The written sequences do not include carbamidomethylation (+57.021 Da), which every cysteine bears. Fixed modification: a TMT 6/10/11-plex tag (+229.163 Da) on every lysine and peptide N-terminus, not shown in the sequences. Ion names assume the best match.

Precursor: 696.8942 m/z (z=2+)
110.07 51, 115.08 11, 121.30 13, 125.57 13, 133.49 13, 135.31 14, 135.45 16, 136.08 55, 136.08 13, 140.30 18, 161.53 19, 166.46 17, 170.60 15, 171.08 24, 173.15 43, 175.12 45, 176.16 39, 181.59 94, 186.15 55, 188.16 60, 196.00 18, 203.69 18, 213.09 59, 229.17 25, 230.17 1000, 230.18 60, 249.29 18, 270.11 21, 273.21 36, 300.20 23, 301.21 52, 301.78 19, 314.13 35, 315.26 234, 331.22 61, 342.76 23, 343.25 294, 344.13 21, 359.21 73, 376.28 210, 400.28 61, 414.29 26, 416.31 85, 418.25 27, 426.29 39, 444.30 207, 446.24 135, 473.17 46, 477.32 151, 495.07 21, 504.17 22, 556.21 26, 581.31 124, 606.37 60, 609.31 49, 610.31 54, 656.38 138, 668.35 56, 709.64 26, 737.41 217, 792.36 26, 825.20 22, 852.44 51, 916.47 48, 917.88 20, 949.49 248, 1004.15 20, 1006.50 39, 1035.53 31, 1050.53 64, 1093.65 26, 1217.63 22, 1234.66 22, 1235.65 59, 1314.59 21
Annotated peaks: y1 at 376.28; y2 at 477.32; y3 at 606.37; y4 at 737.41; y5 at 852.44; y6 at 949.49; y7 at 1050.53; b1 at 343.25; b2 at 444.30; b4 at 656.38; b6 at 916.47; b2-H2O at 426.29; a1 at 315.26; a2 at 416.31; internal TPD at 314.13; internal PDM at 344.13; internal PDME at 473.17; tag ion at 230.17
Candidate sequences: {"LTPDMETK": "99%"}
PTMs: only the fixed ones | Calculated monoisotopic mass: 1391.7736 Da | Error: +0.2 ppm | Backbone bonds with an ion: 7 of 7 | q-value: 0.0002 | From protein: Integrator complex subunit 3 (INTS3, A0A8D0XKU7) | Species: Sus scrofa | Residues whose order the peaks leave open: none

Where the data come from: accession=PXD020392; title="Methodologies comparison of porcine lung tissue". Biological source: Sus scrofa domesticus. Proteolysis was carried out with trypsin. The instrument in this experiment was Orbitrap Fusion Lumos; ions were fragmented by HCD.